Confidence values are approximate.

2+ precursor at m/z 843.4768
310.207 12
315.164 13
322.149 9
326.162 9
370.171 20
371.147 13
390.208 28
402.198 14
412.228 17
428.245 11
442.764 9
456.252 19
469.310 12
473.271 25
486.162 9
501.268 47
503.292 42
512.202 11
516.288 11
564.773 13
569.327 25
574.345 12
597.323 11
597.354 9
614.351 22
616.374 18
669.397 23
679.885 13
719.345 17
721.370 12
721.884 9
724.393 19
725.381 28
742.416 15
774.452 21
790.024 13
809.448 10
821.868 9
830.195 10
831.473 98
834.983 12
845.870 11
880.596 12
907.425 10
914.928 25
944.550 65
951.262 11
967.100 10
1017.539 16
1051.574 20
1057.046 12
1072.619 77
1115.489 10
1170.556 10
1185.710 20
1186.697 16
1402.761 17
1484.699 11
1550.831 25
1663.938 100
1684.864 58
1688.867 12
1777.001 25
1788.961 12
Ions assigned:
  390.208 y(4)
  503.292 y(5)
  616.374 y(6)
  774.452 y(8)
  831.473 y(9)
  944.550 y(10)
  1072.619 y(11)
  1185.710 y(12)
  501.268 b(5)
  614.351 b(6)
  742.416 b(7)
  370.171 b(4)-H2O
  597.323 b(6)-NH3
  724.393 b(7)-H2O
  725.381 b(7)-NH3
  473.271 a(5)
  834.983 p-NH3^2+
Match: SVSNIIQLGGTIIGSAR
Confidence: firm
Modified residues: none
Monoisotopic mass: 1684.9472 Da
Share of listed intensity explained: 42%
Backbone bonds with an ion: 8 of 16
Source protein: ATP-dependent 6-phosphofructokinase, liver type (PFKL, P17858)
Protein's organism: Homo sapiens
Cleavage: one end was not made by the enzyme
Stretches of unproven order: S1-I5, G10-T11, G14-R17

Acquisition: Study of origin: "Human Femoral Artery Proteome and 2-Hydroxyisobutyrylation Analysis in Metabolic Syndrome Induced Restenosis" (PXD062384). The sample derives from Homo sapiens. The sample was digested using trypsin. Mass spectrometer used: timsTOF Pro. Note that fragments of known charge are reported as if singly charged.